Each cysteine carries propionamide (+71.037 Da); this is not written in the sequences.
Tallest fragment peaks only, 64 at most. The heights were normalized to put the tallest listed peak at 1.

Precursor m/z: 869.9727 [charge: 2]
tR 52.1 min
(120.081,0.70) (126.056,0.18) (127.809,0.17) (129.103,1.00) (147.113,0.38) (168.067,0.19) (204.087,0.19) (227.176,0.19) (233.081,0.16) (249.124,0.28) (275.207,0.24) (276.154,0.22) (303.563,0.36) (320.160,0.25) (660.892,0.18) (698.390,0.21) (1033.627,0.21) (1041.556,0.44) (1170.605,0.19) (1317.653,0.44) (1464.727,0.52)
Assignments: 147.11 (y1+), 275.21 (y2+), 698.39 (y5+), 227.18 (b2+), 1041.56 (b9+), 1170.61 (b10+), 1317.65 (b11+), 1464.73 (b12+), 129.10 (y1-H2O+), 120.08 (imm(F))
Hits:
* LLVVDRETDEFFKK: 90%
Molecular formula: C80H127N19O24
Theoretical neutral mass: 1737.9301 Da
Intensity explained: 64%
Cleavages seen: 6 of 13
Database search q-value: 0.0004
Neutral mass: 1737.931 Da
Residues the ladder does not order: V3-D9

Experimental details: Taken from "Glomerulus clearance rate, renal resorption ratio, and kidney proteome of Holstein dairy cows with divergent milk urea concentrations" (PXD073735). The sample analysed here came from Bos taurus. Recorded for this sample: strain: German Holstein; material: kidney cortex and medulla; medium: total mixed ration, 15% crude protein. Digestion: trypsin. Instrument | Q Exactive HF.